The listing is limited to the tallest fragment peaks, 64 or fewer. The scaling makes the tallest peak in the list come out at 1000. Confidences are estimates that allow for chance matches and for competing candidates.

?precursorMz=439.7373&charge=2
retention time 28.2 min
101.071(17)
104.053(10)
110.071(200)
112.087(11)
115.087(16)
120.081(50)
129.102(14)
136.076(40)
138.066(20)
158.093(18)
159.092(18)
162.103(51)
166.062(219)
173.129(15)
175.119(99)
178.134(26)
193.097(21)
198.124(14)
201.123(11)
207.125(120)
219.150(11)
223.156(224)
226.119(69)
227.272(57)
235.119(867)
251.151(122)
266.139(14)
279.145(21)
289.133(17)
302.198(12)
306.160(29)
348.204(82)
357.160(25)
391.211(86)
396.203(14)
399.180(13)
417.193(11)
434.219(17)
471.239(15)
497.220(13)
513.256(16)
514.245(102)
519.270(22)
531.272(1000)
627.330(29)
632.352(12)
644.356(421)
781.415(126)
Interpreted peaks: 101.071 Q immonium, 104.053 M immonium, 110.071 H immonium, 112.087 R-NH3 immonium, 158.093 y1-NH3, 175.119 y1, 198.124 int. PQ-CO, 207.125 a2, 223.156 int. HI-CO, 226.119 int. PQ, 235.119 b2, 251.151 int. HI, 266.139 y4^2, 289.133 y2-NH3, 306.160 y2, 348.204 b3, 357.160 int. PQM, 391.211 y6^2, 417.193 y3-NH3, 434.219 y3, 514.245 y4-NH3, 531.272 y4, 627.330 y5-NH3, 644.356 y5, 781.415 y6
Peptide call: PHIPQMR
Confidence: confident
Other candidates: none
Mods: none; Chemical formula: C38H63N13O9S; Cleavages seen: 6 of 6; Order not shown by the fragments: none

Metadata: Proteins were cut into peptides with trypsin. The method of fragmentation was HCD.